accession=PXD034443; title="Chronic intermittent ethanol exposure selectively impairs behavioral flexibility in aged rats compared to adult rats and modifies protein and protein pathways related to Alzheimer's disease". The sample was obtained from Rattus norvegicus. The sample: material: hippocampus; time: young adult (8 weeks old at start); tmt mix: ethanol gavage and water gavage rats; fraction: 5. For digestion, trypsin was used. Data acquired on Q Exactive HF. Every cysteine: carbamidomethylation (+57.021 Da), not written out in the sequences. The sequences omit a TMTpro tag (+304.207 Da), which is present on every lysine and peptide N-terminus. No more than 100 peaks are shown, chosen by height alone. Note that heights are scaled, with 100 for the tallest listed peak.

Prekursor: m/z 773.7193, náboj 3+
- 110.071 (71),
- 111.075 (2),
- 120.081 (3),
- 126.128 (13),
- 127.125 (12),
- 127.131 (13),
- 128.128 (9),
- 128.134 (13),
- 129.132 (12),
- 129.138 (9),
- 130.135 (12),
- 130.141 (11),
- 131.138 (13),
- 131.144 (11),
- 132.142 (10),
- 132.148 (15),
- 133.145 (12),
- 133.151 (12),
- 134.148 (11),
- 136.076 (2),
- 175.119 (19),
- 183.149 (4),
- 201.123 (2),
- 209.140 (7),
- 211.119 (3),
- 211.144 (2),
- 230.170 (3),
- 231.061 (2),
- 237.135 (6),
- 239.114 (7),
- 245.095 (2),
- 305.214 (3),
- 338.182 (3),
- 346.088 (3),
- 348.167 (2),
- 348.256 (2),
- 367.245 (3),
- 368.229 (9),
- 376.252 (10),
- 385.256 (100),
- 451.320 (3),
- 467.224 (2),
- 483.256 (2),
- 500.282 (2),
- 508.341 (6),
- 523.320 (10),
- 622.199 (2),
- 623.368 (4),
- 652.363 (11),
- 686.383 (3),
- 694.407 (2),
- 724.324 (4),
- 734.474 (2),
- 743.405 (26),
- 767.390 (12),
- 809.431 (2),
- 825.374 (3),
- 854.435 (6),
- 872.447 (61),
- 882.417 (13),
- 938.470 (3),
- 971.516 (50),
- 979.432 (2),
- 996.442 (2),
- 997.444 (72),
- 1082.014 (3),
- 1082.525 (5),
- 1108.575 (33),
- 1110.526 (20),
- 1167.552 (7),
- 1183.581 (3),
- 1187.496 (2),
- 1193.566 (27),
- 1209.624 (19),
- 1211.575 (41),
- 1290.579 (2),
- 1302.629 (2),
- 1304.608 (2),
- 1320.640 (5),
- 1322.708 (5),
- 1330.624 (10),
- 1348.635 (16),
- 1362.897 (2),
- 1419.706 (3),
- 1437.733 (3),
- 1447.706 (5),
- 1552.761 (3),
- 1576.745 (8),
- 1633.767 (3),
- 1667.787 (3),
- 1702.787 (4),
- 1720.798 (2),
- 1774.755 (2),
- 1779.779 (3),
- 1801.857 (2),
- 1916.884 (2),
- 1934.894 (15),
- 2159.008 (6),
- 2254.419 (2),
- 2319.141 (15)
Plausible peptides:
1) AFEDDDITHVEGSVDPIR: firm, 99%
Calculated monoisotopic mass: 2318.1351 Da | Intensity explained: 93% | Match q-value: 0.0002 | Organism: Rattus norvegicus | Stretches of unproven order: P16-I17
Interpreted peaks:
ion	m/z
immonium H	110.07
immonium H M+1	111.08
immonium F	120.08
reporter	126.13
reporter	127.13
reporter	127.13
reporter	128.13
reporter	128.13
reporter	129.13
reporter	129.14
reporter	130.14
reporter	130.14
reporter	131.14
reporter	131.14
reporter	132.14
reporter	132.15
reporter	133.15
reporter	133.15
reporter	134.15
y1	175.12
int(PI-CO)	183.15
int(HV-CO)	209.14
int(TH-CO)	211.12
int(PI)	211.14
int(DD)	231.06
int(HV)	237.14
int(TH)	239.11
whole tag	305.21
int(THV)	338.18
int(DDD)	346.09
a1	348.26
y3-H2O	367.25
y3-NH3	368.23
b1	376.25
y3	385.26
int(DITH)	467.22
y4-NH3	483.26
y4	500.28
b2	523.32
b3	652.36
y6	686.38
y7	743.41
b4	767.39
y8-H2O	854.44
y8	872.45
b5	882.42
y9	971.52
b6-H2O	979.43
b6	997.44
a7	1082.53
y10	1108.58
b7	1110.53
a8	1183.58
b8-H2O	1193.57
y11	1209.62
b8	1211.58
a9	1320.64
y12	1322.71
b9-H2O	1330.62
b9	1348.64
a10	1419.71
y13	1437.73
b10	1447.71
y14	1552.76
b11	1576.75
b12	1633.77
y15	1667.79
b13-H2O	1702.79
b13	1720.80
b14-H2O	1801.86
b15-H2O	1916.88
b15	1934.89
parent	2319.14